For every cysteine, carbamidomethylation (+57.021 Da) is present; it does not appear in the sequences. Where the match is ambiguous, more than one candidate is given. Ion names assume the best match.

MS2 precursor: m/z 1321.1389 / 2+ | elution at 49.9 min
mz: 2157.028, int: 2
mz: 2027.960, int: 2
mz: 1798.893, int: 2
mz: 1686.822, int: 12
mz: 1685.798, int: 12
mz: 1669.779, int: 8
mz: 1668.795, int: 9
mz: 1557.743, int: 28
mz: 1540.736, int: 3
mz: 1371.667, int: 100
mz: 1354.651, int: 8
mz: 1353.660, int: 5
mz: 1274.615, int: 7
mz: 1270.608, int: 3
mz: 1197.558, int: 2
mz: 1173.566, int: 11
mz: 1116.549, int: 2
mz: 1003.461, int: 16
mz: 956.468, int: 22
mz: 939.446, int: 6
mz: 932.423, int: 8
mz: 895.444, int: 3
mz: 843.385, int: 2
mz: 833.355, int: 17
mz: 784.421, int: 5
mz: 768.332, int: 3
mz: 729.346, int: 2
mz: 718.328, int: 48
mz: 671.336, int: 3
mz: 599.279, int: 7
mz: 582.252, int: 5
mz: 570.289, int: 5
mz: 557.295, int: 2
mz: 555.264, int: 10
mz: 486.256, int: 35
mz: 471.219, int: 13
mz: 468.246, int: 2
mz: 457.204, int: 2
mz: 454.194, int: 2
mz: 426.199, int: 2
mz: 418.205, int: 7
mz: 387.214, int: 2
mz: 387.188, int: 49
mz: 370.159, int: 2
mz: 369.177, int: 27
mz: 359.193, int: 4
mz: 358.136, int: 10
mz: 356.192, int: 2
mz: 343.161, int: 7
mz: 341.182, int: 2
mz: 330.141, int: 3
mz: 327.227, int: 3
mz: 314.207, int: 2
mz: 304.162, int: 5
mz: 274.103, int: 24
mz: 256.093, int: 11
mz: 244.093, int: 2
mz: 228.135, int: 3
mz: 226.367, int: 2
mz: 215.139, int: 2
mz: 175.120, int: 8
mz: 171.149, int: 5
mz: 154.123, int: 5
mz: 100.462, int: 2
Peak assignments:
- 175.120: y_1
- 304.162: y_2
- 418.205: y_3
- 555.264: y_4
- 718.328: y_5
- 833.355: y_6
- 932.423: y_7
- 1003.461: y_8
- 1116.549: y_9
- 1173.566: y_10
- 1274.615: y_11
- 1371.667: y_12
- 1557.743: y_13
- 1685.798: y_14
- 1798.893: y_15
- 2027.960: y_17
- 274.103: b_2
- 387.188: b_3
- 486.256: b_4
- 729.346: b_6
- 843.385: b_7
- 956.468: b_8
- 1270.608: b_10
- 1353.660: y_12-H2O
- 1354.651: y_12-NH3
- 256.093: b_2-H2O
- 369.177: b_3-H2O
- 468.246: b_4-H2O
- 939.446: b_8-NH3
- 359.193: a_3
- 215.139: TL internal
- 228.135: VQ internal
- 244.093: QD internal
- 314.207: TLV internal
- 343.161: VQD internal
- 356.192: NIQ internal
- 358.136: QDN internal
- 457.204: VQDN internal
- 471.219: QDNI internal
Ranked matches:
1) [Carbamyl]-ETLVQDNIQWPTGLAVDYHNER, 90%
Calculated monoisotopic mass: 2640.2568 Da | Intensity explained: 84% | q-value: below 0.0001 | Protein match: Prolow-density lipoprotein receptor-related protein 1 (Lrp1, Q91ZX7) | Location: 4038-4059 | Species: Mus musculus | Measured neutral mass: 2640.263 Da

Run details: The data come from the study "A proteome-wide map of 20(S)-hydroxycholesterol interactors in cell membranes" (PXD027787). This sample is of Mus musculus origin. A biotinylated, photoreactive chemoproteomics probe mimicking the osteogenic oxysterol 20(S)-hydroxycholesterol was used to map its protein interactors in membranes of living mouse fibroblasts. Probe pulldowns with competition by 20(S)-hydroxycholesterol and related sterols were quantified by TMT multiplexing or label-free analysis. Sample conditions: strain: NIH3T3; material: cell lysate; extract: biotinylated 20(S)-hydroxycholesterol probe pulldown. The protease used was trypsin. Fragment ions were generated by HCD.